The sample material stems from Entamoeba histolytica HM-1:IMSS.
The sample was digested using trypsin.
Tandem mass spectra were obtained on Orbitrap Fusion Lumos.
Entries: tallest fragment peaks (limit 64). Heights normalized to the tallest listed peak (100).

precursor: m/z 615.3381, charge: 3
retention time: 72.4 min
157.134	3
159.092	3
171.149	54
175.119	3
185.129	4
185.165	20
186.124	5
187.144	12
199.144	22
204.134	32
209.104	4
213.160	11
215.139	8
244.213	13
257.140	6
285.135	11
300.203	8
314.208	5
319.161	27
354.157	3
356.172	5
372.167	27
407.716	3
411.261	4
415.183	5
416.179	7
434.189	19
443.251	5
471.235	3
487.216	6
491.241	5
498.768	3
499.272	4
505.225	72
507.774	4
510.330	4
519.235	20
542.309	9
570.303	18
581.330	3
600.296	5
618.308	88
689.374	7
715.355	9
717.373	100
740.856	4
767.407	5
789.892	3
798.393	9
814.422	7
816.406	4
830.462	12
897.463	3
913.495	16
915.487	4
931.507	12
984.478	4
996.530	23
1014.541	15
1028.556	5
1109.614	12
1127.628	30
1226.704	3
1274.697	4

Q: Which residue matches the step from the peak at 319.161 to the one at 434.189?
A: That is a gap of 115.028, so it matches aspartate (D) (residue mass 115.027).

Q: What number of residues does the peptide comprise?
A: A total of 17 residues.

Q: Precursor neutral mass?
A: A neutral mass of 1842.992 Da follows from (m/z − 1.00728) × 3.

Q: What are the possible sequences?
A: VVYAHFPVTLVIADDGK (near certain)

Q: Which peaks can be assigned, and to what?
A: 204.134 y2, 319.161 y3, 434.189 y4, 505.225 y5, 618.308 y6, 830.462 y8, 931.507 y9, 1274.697 y12, 199.144 b2, 570.303 b5, 717.373 b6, 814.422 b7, 407.716 b7^2, 913.495 b8, 1014.541 b9, 507.774 b9^2, 1127.628 b10, 1226.704 b11, 186.124 y2-H2O, 416.179 y4-H2O, 487.216 y5-H2O, 600.296 y6-H2O, 996.530 b9-H2O, 498.768 b9-H2O^2, 1109.614 b10-H2O, 171.149 a2, 542.309 a5, 689.374 a6, 157.134 IA-CO internal, 185.129 IA internal, 185.165 LV-CO internal, 187.144 TL-CO internal, 209.104 AH internal, 213.160 LV internal, 215.139 TL internal, 257.140 HF-CO internal, 285.135 HF internal, 314.208 VTL internal, 356.172 AHF internal, 372.167 YAH internal, 411.261 PVTL internal, 415.183 IADD internal, 471.235 VYAH internal, 510.330 PVTLV internal, 519.235 YAHF internal, 499.272 b9-H2O^2 iso1

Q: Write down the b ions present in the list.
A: b2, b5, b6, b7, b8, b9, b10 and b11.

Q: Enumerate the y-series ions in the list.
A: y2, y3, y4, y5, y6, y8, y9 and y12.